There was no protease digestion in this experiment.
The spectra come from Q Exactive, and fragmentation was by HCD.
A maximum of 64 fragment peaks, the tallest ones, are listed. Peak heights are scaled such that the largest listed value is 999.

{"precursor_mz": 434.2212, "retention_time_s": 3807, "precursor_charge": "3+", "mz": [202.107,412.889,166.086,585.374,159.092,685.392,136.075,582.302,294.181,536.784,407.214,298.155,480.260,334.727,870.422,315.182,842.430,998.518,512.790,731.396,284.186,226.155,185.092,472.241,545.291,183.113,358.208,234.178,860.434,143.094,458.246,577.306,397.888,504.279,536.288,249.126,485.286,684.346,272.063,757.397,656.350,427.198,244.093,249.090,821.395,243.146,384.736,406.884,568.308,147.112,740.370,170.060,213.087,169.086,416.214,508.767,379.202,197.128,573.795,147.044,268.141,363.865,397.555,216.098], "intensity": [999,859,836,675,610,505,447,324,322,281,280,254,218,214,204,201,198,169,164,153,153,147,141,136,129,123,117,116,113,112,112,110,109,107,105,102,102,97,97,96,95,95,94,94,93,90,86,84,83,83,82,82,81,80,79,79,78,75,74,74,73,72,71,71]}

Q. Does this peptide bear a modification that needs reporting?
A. Yes. To report: oxidation on M1.

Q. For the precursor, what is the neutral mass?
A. The calculation (m/z − 1.00728) × 3 returns 1299.642 Da.

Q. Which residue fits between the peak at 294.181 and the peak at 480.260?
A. gap=186.079; residue=tryptophan (W); residue mass=186.079

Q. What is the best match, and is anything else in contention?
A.
  M[+15.9949]EQRLFWKF - high

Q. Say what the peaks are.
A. immonium W (159.092), y1+ (166.086), b2-CH4SO+ (213.087), a2+ (249.090), y2+ (294.181), precursor-CH4SO+++ (412.889), y3+ (480.260), y7-NH3++ (504.279), y7++ (512.790), y8-H2O++ (568.308), y8++ (577.306), b6-CH4SO+ (757.397), b6+ (821.395)

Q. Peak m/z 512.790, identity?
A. m/z 512.790 = y7++; the last 7 residues (QRLFWKF), charge 2+.

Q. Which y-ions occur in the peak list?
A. y1, y2, y3, y7 and y8.